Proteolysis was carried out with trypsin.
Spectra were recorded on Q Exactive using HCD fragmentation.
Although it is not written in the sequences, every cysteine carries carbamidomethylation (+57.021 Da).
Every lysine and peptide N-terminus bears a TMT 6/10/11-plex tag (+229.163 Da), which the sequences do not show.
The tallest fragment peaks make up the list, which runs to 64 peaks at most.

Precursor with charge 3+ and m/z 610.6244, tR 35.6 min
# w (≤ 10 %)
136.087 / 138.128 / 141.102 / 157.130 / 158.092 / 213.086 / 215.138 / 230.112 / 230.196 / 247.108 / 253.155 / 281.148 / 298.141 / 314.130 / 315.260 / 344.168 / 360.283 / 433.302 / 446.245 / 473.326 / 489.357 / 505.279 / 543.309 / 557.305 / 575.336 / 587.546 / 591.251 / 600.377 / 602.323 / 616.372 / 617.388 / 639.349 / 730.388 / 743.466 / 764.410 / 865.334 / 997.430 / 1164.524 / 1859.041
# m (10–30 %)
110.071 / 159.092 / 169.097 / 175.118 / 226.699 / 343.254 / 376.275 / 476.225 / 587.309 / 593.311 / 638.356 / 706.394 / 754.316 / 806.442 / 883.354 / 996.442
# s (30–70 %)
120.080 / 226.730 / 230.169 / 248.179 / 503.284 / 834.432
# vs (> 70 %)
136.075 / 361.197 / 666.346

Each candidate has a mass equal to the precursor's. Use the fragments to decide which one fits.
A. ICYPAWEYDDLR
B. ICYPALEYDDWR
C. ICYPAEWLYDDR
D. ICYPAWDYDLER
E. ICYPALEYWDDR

B = ICYPALEYDDWR. How many b and y ions match? 7 for A, 12 for B, 7 for C, 7 for D and 10 for E.

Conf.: 0.99
Peak assignments:
y1: 175.118
y2: 361.197
y3: 476.225
y4: 591.251
y5: 754.316
y6: 883.354
y7: 996.442
y9: 1164.524
b1: 343.254
b2: 503.284
b3: 666.346
b5: 834.432
y1-NH3: 158.092
y2-NH3: 344.168
a1: 315.260
a3: 638.356
a5: 806.442
int(PA-CO): 141.102
int(PA): 169.097
Y immonium: 136.075
W immonium: 159.092
intact tag: 230.169
a3 isotope: 639.349
y7 isotope: 997.430